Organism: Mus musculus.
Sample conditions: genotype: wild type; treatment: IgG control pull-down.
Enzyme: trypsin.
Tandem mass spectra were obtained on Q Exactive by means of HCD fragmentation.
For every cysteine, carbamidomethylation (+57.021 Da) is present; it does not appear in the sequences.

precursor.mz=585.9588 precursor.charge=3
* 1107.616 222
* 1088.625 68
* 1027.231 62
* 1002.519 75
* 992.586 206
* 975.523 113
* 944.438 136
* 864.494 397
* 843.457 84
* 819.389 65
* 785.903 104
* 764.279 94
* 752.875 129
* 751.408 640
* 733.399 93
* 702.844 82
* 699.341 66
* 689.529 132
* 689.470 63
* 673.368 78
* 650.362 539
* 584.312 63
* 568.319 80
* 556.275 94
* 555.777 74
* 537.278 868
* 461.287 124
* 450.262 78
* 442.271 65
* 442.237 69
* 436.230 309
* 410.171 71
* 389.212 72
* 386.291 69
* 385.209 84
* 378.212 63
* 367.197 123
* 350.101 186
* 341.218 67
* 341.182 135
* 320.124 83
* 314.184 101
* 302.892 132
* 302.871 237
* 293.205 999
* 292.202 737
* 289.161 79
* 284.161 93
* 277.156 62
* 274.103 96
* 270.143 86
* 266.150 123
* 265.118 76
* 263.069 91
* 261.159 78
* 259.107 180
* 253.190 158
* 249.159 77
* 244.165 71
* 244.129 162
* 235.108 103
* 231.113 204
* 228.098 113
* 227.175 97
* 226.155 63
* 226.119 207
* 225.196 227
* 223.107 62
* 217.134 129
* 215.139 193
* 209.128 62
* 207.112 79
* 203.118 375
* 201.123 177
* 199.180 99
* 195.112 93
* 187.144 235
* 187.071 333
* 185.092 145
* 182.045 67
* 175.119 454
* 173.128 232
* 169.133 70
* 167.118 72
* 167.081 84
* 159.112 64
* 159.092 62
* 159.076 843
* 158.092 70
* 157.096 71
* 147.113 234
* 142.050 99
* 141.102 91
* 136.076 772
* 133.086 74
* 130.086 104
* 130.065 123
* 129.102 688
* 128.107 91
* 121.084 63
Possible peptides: {"N(+0.98)ASDM(+15.99)IDKLTLTFNR": "95%"}
PTMs: deamidation on N1 and oxidation on M5 | Chemical formula: C74H122N20O27S | Calculated mass: 1754.8509 Da | Precursor error: +2.1 ppm | Matched intensity: 31% | Backbone bonds with an ion: 11 of 14 | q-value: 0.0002 | From protein: ATP synthase F(1) complex subunit gamma, mitochondrial (Atp5f1c, Q91VR2) | Residues: 263-277 | Species: Mus musculus | Measured neutral mass: 1754.855 Da
Identified fragments:
y1-NH3: 158.09
a2: 159.08
y1: 175.12
b2: 187.07
b3: 274.10
y2: 289.16
internal-SDM(+15.99): 350.10
y3: 436.23
y4: 537.28
y5: 650.36
y6-H2O: 733.40
y6: 751.41
b7: 764.28
y7: 864.49
y8: 992.59
y9: 1107.62